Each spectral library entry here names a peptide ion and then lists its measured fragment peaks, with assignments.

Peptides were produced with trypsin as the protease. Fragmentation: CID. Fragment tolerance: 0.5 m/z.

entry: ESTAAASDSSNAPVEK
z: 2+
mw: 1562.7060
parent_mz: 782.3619
mz: [258.03, 346.93, 371.06, 442.07, 459.96, 472.17, 473.14, 475.22, 495.00, 496.15, 504.75, 506.15, 510.98, 513.05, 531.02, 531.98, 543.14, 553.09, 578.55, 582.98, 596.09, 600.05, 601.05, 607.93, 623.26, 629.75, 634.98, 638.32, 657.12, 658.15, 667.53, 691.02, 699.27, 701.46, 715.07, 718.19, 719.13, 720.60, 723.58, 733.12, 733.88, 734.63, 736.99, 741.59, 743.21, 744.41, 745.36, 747.24, 749.40, 750.76, 751.67, 752.50, 755.15, 756.66, 759.18, 761.04, 761.73, 762.52, 763.34, 764.22, 765.01, 765.70, 767.36, 770.01, 772.33, 773.12, 774.39, 831.21, 854.94, 857.60, 907.11, 908.07, 920.42, 945.07, 945.95, 947.14, 947.82, 1003.05, 1004.09, 1020.17, 1021.10, 1022.04, 1033.18, 1034.15, 1056.97, 1073.99, 1075.10, 1076.19, 1092.03, 1093.12, 1104.21, 1105.11, 1106.98, 1175.09, 1177.37, 1190.02, 1246.15, 1281.32, 1288.09, 1417.06]
y: [44, 43, 133, 61, 54, 999, 270, 42, 79, 39, 42, 43, 56, 44, 44, 43, 141, 38, 35, 64, 45, 71, 52, 35, 41, 53, 59, 50, 72, 98, 37, 82, 52, 67, 46, 355, 246, 48, 50, 84, 65, 77, 48, 231, 133, 244, 83, 56, 94, 211, 77, 90, 60, 47, 57, 131, 151, 552, 205, 509, 348, 97, 106, 41, 94, 271, 65, 89, 40, 37, 68, 40, 36, 65, 78, 83, 36, 43, 51, 37, 88, 51, 355, 170, 47, 198, 155, 55, 284, 102, 224, 130, 49, 156, 73, 38, 41, 37, 89, 39]
ann: [null, null, "b4-H2O+", "b5-H2O+", "b5+", "y4+", "y4+ M+1", null, null, null, null, null, null, "b6-H2O+", "b6+", null, "y5+", null, null, null, null, "b7-H2O+", null, null, null, null, null, null, "y6+", null, null, null, null, null, "b8-H2O+", "y15++", null, null, null, "b8+", null, null, null, null, null, null, null, null, null, null, null, null, null, null, null, null, null, null, null, null, null, null, null, null, null, "precursor-H2O++", null, "y8+", null, null, "b10+", "b10+ M+1", null, null, null, null, null, "b11-H2O+", "b11-NH3+", null, "b11+", "b11+ M+1", "y10+", "y10+ M+1", null, null, null, null, "b12+", "b12+ M+1", "y11+", "y11+ M+1", null, "y12+", null, null, null, null, "b14+", null]
Assignment confidence: 0.99